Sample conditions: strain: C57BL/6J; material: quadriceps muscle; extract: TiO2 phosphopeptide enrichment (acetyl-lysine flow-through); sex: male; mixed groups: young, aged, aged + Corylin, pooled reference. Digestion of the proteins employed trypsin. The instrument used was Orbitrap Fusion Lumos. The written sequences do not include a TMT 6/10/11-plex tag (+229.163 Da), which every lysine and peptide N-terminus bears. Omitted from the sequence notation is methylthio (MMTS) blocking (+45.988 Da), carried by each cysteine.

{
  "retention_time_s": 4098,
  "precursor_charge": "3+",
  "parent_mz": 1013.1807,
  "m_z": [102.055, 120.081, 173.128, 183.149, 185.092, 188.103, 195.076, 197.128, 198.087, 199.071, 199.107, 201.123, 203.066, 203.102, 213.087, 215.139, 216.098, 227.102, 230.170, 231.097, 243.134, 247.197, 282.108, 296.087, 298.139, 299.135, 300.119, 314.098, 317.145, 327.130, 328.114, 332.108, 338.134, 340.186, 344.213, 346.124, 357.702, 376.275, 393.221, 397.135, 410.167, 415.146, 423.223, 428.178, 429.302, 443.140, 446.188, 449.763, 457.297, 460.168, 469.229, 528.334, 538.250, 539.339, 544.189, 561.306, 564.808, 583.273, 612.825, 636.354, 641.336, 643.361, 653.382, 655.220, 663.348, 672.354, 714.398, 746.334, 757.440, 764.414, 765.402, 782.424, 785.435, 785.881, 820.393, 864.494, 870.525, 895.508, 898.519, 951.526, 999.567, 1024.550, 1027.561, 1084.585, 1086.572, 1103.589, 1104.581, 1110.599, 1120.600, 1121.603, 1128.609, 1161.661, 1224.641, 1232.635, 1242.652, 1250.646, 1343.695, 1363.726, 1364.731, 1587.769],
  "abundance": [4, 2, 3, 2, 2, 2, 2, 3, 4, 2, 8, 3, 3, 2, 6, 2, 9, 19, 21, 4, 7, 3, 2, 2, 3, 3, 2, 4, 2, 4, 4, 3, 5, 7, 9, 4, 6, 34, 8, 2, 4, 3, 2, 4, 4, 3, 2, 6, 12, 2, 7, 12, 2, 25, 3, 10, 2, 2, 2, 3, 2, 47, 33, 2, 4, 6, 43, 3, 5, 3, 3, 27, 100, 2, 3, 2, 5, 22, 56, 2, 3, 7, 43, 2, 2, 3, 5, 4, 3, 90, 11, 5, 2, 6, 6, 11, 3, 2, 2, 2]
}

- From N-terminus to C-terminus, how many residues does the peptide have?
  Number of residues: 23.

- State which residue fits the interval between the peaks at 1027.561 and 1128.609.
  gap=101.048; residue=threonine (T); residue mass=101.048

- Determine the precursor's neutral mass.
  Mass (neutral) 3036.520 Da, computed as (m/z − 1.00728) × 3.

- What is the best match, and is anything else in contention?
  1. NLADAAIETNTEDSLEPELENYK - confident, 99%

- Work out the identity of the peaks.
  102.055 → imm(E)
173.128 → internal-SL-CO
188.103 → internal-TN-CO
198.087 → internal-TN-H2O
199.107 → internal-EP-CO
201.123 → internal-SL
203.066 → internal-DS
203.102 → internal-ET-CO
213.087 → internal-ET-H2O
215.139 → internal-IE-CO
216.098 → internal-TN
227.102 → internal-EP
230.170 → tag ion
231.097 → internal-ET
243.134 → internal-IE
299.135 → internal-TNT-H2O
314.098 → internal-EDS-H2O
317.145 → internal-TNT
328.114 → internal-TED-H2O
332.108 → internal-EDS
340.186 → internal-LEP
344.213 → b1
346.124 → internal-TED
376.275 → y1
429.302 → a2
446.188 → internal-ETNT
457.297 → b2
460.168 → internal-NTED
469.229 → internal-LEPE
528.334 → b3
539.339 → y2
561.306 → y7^2+
583.273 → internal-PELEN
636.354 → y3-NH3
643.361 → b4
653.382 → y3
714.398 → b5
746.334 → internal-PELENY
757.440 → a6
764.414 → y4-H2O
765.402 → y4-NH3
782.424 → y4
785.435 → b6
870.525 → a7
895.508 → y5
898.519 → b7
999.567 → a8
1024.550 → y6
1027.561 → b8
1103.589 → y7-H2O
1104.581 → y7-NH3
1110.599 → b9-H2O
1121.603 → y7
1128.609 → b9
1224.641 → b10-H2O
1232.635 → y8-H2O
1242.652 → b10
1250.646 → y8
1343.695 → b11
1363.726 → y9
1364.731 → y9 M+1
1587.769 → b13

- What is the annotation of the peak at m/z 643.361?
  The signal at m/z 643.361 corresponds to b4, namely the first 4 residues (NLAD), charge 1+.

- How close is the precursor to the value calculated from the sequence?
  The calculated m/z equals 1013.1800; accordingly, the error equals +0.7 ppm.

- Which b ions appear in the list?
  b1, b2, b3, b4, b5, b6, b7, b8, b9, b10, b11 and b13.